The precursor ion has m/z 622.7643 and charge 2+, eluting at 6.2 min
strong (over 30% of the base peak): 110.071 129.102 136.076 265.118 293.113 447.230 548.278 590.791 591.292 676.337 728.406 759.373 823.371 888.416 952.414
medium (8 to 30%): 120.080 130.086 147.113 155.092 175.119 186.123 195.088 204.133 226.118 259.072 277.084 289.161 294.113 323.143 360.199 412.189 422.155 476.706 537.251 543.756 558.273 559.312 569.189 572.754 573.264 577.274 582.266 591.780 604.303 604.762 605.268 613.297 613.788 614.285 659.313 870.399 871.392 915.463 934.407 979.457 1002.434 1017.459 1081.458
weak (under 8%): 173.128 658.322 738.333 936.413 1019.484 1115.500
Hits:
- YEEM[+15.9949]QTSANR	almost certain, 99%
Modified residues: oxidation on M4
Molecular formula: C49H77N15O21S
Monoisotopic mass: 1243.5139 Da
Intensity explained: 56%
Bonds covered: 9 of 9
Measured neutral mass: 1243.514 Da
Fragment ions:
136.08	immonium Y
175.12	y1
259.07	internal EM[+15.9949]-H2O
265.12	a2
277.08	internal EM[+15.9949]
289.16	y2
293.11	b2
360.20	y3
412.19	y7++
422.16	b3
447.23	y4
476.71	y8++
548.28	y5
569.19	b4
658.32	y6-H2O
659.31	y6-NH3
676.34	y6
759.37	y7-CH4SO
823.37	y7
888.42	y8-CH4SO
934.41	y8-H2O
952.41	y8
1017.46	y9-CH4SO
1081.46	y9

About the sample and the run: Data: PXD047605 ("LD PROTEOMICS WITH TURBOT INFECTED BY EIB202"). Biological source: Scophthalmus maximus. Sample details: material: liver lipid droplets; time: 48 hours post-injection; treatment: PBS injection (control). Protein cleavage by trypsin. Instrument and fragmentation method: Q Exactive HF, HCD.